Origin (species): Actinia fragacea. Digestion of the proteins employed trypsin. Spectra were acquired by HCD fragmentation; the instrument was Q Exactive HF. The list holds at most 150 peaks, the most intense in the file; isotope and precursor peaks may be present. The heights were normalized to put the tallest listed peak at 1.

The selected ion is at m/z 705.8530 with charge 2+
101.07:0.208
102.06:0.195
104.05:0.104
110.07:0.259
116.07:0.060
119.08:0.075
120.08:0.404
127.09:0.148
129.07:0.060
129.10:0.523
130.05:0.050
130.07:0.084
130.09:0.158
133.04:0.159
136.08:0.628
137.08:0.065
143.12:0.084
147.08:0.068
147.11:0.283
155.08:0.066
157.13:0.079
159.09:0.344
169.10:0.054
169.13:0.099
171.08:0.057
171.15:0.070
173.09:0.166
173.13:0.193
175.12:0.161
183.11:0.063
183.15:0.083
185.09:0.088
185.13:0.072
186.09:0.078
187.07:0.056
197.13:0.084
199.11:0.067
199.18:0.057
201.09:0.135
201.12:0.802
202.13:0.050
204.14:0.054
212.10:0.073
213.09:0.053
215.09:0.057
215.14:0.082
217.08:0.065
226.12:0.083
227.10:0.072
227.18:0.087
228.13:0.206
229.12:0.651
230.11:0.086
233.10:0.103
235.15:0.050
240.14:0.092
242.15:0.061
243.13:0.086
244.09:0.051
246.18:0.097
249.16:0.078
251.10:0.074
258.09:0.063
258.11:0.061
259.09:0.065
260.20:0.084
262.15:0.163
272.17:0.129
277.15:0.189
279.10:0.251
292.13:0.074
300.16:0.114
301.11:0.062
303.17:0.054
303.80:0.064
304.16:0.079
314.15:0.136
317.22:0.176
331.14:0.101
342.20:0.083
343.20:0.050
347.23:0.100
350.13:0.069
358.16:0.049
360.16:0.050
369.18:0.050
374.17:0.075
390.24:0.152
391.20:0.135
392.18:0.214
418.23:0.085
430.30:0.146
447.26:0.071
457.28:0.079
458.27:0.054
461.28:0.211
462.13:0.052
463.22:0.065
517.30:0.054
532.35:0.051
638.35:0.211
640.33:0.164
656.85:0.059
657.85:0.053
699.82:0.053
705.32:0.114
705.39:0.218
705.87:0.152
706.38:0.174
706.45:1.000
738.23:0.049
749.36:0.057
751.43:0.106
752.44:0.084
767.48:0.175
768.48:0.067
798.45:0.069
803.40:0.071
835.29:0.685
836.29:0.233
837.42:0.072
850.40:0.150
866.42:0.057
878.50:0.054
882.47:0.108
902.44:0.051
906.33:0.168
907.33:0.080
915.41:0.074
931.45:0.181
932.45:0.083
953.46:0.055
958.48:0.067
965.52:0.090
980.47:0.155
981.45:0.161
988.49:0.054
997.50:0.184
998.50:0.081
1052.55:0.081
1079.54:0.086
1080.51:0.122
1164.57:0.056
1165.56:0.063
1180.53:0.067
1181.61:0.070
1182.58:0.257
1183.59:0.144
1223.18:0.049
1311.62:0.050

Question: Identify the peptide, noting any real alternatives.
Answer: VEGQDMLYQSLK - secure

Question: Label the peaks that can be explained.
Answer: 147.11 -> y1, 260.20 -> y2, 347.23 -> y3, 638.35 -> y5, 751.43 -> y6, 882.47 -> y7, 997.50 -> y8, 1182.58 -> y10, 1311.62 -> y11, 229.12 -> b2, 129.10 -> y1-H2O, 130.09 -> y1-NH3, 457.28 -> y4-H2O, 980.47 -> y8-NH3, 1164.57 -> y10-H2O, 1165.56 -> y10-NH3, 201.12 -> a2, 301.11 -> GQD internal, 360.16 -> DML internal, 101.07 -> Q immonium, 102.06 -> E immonium, 104.05 -> M immonium, 136.08 -> Y immonium, 137.08 -> Y immonium isotope, 202.13 -> a2 isotope, 752.44 -> y6 isotope, 998.50 -> y8 isotope, 1183.59 -> y10 isotope

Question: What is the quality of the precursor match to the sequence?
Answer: By calculation the m/z is 705.8503, which means an error of +3.8 ppm.

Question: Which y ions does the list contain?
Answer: y1, y2, y3, y5, y6, y7, y8, y10 and y11.